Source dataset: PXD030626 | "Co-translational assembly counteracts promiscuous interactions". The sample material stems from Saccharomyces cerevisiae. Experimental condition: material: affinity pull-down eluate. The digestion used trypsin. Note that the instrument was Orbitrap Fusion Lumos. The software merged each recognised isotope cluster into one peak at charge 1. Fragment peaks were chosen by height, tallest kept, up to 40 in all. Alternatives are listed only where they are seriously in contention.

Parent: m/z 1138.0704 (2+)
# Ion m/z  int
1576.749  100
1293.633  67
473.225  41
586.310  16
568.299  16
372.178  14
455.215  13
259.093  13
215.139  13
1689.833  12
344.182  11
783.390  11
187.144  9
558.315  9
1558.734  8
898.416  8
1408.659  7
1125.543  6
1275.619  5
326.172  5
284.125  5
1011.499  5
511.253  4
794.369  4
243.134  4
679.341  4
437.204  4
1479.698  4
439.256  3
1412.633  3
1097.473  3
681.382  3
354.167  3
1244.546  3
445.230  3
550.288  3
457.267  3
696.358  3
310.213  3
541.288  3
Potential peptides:
* TIEEIIPADPANLDSSEFSVK (99%)
Calculated mass: 2274.1267 Da
Precursor mass error: -0.2 ppm
Protein's organism: Saccharomyces cerevisiae
Residues the ladder does not order: T1-I2, P10-A11, S16-K21
Ions assigned:
1576.749,y15
1293.633,y12
473.225,b4
586.310,b5
568.299,b5-H2O
372.178,int(IEE)
455.215,b4-H2O
259.093,int(EE)
215.139,b2
1689.833,y16
344.182,b3
783.390,y7
187.144,a2
558.315,a5
1558.734,y15-H2O
898.416,y8
1408.659,y13
1125.543,y10
1275.619,y12-H2O
326.172,b3-H2O
284.125,int(PAD)
1011.499,y9
511.253,int(PANLD)
243.134,int(IE)
1479.698,y14
681.382,b6-H2O
354.167,int(IEE-H2O)
445.230,a4
696.358,y6